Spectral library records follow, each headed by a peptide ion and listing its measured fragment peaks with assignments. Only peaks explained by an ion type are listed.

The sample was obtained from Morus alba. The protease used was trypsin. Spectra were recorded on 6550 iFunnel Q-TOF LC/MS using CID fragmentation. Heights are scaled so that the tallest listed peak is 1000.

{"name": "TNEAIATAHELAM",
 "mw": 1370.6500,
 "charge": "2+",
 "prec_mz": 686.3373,
 "mz": [86.094, 150.057, 216.096, 315.128, 328.112, 399.144, 416.178, 463.230, 843.403, 1038.482, 1151.582, 1222.610],
 "abundance": [185, 500, 521, 228, 226, 181, 1000, 264, 470, 342, 161, 152],
 "ion": ["imm(L/I)", "y1", "b2", "internal NEA", "b3-17", "b4-17", "b4", "y4", "y8", "b10", "b11", "b12"]}
Conf.: 0.98

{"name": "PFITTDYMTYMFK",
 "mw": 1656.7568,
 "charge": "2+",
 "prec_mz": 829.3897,
 "mz": [70.064, 86.097, 147.110, 217.134, 245.128, 294.182, 358.207, 425.218, 459.257, 542.296, 560.296, 671.322, 820.379, 820.876, 983.423, 1098.456, 1199.523, 1300.548, 1413.647],
 "abundance": [332, 191, 70, 860, 1000, 138, 230, 76, 89, 76, 59, 88, 73, 93, 111, 114, 140, 208, 149],
 "ion": ["imm(P)", "imm(L/I)", "y1", "a2", "b2", "y2", "b3", "y3", "b4", "b5-18", "b5", "y5-18", "y6", "parent-17^2+", "y7", "y8", "y9", "y10", "y11"]}
Conf.: 0.99

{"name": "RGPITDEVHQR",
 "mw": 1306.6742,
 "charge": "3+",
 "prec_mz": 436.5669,
 "mz": [70.063, 72.079, 86.095, 88.039, 175.120, 220.620, 270.152, 303.184, 311.671, 326.169, 392.193, 424.265, 430.560, 440.231, 503.264, 623.307, 640.345, 769.374, 783.373, 868.443],
 "abundance": [68, 423, 1000, 74, 174, 409, 273, 76, 122, 131, 101, 113, 493, 235, 81, 65, 270, 81, 187, 121],
 "ion": ["imm(P)", "imm(V)", "imm(L/I)", "imm(D)", "y1", "y3^2+", "y4^2+", "y2", "b6-18^2+", "y5-17^2+", "y6^2+", "b4", "parent-18^3+", "y3", "b9^2+", "b6-17", "b6", "b7", "y6", "b8"]}
Conf.: 0.99

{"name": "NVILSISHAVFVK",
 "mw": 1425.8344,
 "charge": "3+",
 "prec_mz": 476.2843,
 "mz": [72.081, 84.081, 86.096, 147.111, 186.122, 214.118, 246.183, 350.705, 393.248, 470.610, 494.283, 550.819, 607.372],
 "abundance": [290, 167, 1000, 108, 635, 337, 93, 70, 56, 111, 203, 155, 604],
 "ion": ["imm(V)", "imm(K-17)", "imm(L/I)", "y1", "a2", "b2", "y2", "y6^2+", "y3", "parent-17^3+", "y9^2+", "y10^2+", "y11^2+"]}
Conf.: 0.99